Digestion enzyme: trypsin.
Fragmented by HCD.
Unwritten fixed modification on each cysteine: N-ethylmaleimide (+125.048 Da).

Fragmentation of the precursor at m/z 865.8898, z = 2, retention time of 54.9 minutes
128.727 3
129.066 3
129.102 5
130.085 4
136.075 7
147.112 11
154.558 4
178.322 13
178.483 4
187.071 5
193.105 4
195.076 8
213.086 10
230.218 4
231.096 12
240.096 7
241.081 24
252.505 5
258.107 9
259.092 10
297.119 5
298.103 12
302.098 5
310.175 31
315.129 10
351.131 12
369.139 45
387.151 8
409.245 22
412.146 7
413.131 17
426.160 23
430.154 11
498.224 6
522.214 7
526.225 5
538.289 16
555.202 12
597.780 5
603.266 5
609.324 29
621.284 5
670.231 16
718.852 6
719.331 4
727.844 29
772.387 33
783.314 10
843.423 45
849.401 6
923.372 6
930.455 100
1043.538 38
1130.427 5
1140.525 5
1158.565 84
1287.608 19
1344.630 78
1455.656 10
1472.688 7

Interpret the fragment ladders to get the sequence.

The precursor ion (m/z 865.8898, charge 2+) has a neutral mass of 1729.765 Da.

From the C-terminus, the y series, with water plus one proton (19.018) as its origin:
y1 147.112: +128.094 = K
y2 310.175: +163.063 = Y
y3 409.245: +99.070 = V
y4 538.289: +129.044 = E
y5 609.324: +71.035 = A
y6 772.387: +163.063 = Y
y7 843.423: +71.036 = A
y8 930.455: +87.032 = S
y9 1043.538: +113.083 = L/I
y10 1158.565: +115.027 = D
y11 1287.608: +129.043 = E
y12 1344.630: +57.022 = G
y13 1472.688: +128.058 = Q
Step from the final y ion to the whole peptide (MH+): 258.08 = a gap consistent with E + E

b series, read from the N-terminus, starting from a proton (1.007):
b2 259.092: +258.085 = a gap consistent with E + E
b3 387.151: +128.059 = Q

The steps fix [258.085 Da]QGEDLSAYAEVYK, where a mass stands for residues that they leave open. Any L could be I.

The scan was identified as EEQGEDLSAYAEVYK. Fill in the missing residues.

Gap 258.085 -> EE (258.085)
Whole peptide: calculated 1729.768 Da, measured 1729.765.

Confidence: secure, 99%
Peak assignments:
* 129.102 = y_1-H2O
* 130.085 = y_1-NH3
* 136.075 = immonium Y
* 147.112 = y_1
* 187.071 = int GE
* 231.096 = a_2
* 240.096 = int EQ-H2O
* 241.081 = b_2-H2O
* 258.107 = int EQ
* 259.092 = b_2
* 297.119 = int EQG-H2O
* 302.098 = int GED
* 310.175 = y_2
* 315.129 = int EQG
* 369.139 = b_3-H2O
* 387.151 = b_3
* 409.245 = y_3
* 426.160 = b_4-H2O
* 430.154 = int QGED
* 538.289 = y_4
* 555.202 = b_5-H2O
* 609.324 = y_5
* 670.231 = b_6-H2O
* 727.844 = y_13-H2O^2
* 772.387 = y_6
* 783.314 = b_7-H2O
* 843.423 = y_7
* 930.455 = y_8
* 1043.538 = y_9
* 1158.565 = y_10
* 1287.608 = y_11
* 1344.630 = y_12
* 1455.656 = y_13-NH3
* 1472.688 = y_13